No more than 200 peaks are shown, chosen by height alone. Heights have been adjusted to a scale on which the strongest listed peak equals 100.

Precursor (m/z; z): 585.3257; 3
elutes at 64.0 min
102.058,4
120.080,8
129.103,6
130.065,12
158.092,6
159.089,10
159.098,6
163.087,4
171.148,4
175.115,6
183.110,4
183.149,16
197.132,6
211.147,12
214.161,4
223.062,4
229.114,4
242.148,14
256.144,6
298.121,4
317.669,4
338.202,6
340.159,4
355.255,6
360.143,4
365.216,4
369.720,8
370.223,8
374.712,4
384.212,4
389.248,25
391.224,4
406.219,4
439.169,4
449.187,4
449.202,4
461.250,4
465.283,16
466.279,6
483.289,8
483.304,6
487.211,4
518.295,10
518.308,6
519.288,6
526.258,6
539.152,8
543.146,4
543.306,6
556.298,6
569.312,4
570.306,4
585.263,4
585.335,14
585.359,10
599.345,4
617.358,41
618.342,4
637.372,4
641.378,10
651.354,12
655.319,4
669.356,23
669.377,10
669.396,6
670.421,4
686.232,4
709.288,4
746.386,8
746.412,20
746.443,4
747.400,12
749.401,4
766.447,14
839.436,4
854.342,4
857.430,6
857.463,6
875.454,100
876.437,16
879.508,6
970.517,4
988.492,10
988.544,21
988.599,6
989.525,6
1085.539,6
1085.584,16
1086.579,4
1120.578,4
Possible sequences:
1. QLLQWPIEEVETLR (high, 99%)
PTMs: none | Formula: C80H128N20O24 | Calculated mass: 1752.9410 Da | Precursor mass error: +8.1 ppm | Explained intensity: 47% | Bonds covered: 9 of 13 | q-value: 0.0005 | Measured neutral mass: 1752.955 Da
Assigned peaks:
* 158.092 = y1-17
* 159.089 = imm. W
* 242.148 = b2
* 338.202 = b3-17
* 389.248 = y3
* 465.283 = b4-18
* 483.289 = b4
* 518.295 = y4
* 543.306 = y9^2
* 599.345 = y5-18
* 617.358 = y5
* 641.378 = a5
* 651.354 = b5-18
* 669.377 = b5
* 746.412 = y6
* 749.401 = b6-17
* 857.430 = y7-18
* 875.454 = y7
* 879.508 = b7
* 970.517 = y8-18
* 988.544 = y8
* 1085.584 = y9
* 1086.579 = y9+i
* 1120.578 = b9-17

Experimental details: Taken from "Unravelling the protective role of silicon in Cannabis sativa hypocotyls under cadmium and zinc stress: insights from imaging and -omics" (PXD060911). The sample derives from Cannabis sativa. The study asks how cadmium and zinc stress affect bast fibre formation in young hemp hypocotyls, and whether silicon protects against them. Plants were grown as control, silicon alone, cadmium, cadmium plus silicon, zinc, and zinc plus silicon, with 4 biological replicates each. Hypocotyl cell wall proteins were extracted in fractions and analysed by proteomics alongside microscopy. About 50 mg hypocotyl lysed (PreOmics iST), homogenized, sequentially extracted into 3 cell wall protein fractions, Bradford quantified, 50 µg digested (iST); nanoLC (Eksigent NanoLC-425) coupled to TripleTOF 6600+. Proteins were subjected to digestion with trypsin. Data were collected with CID fragmentation on TripleTOF 6600.